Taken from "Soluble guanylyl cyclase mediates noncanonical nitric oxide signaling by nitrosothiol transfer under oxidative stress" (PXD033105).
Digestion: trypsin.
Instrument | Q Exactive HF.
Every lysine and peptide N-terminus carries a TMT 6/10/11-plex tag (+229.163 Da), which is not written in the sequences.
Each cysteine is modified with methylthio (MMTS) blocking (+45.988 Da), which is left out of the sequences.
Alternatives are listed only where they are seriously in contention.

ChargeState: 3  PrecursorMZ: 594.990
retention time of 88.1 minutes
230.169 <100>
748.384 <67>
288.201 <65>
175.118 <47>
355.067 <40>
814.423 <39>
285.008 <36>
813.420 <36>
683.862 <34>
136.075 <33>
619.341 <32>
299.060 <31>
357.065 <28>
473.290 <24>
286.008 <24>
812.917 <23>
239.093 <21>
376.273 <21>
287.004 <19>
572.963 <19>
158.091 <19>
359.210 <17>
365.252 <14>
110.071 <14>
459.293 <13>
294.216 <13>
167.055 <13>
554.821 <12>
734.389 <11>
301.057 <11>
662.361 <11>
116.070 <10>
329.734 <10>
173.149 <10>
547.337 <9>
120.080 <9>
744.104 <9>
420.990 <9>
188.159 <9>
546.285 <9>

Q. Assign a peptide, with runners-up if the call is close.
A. KAASEYEEEIR - 0.99

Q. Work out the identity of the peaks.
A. intact tag (230.169); b9++ (748.384); y2 (288.201); y1 (175.118); b8++ (683.862); imm Y (136.075); b7++ (619.341); b5++ (473.290); y1-NH3 (158.091); b3++ (365.252); b1++ (294.216); b6++ (554.821); b2++ (329.734); y4 (546.285)

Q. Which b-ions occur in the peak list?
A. b1, b2, b3, b5, b6, b7, b8 and b9.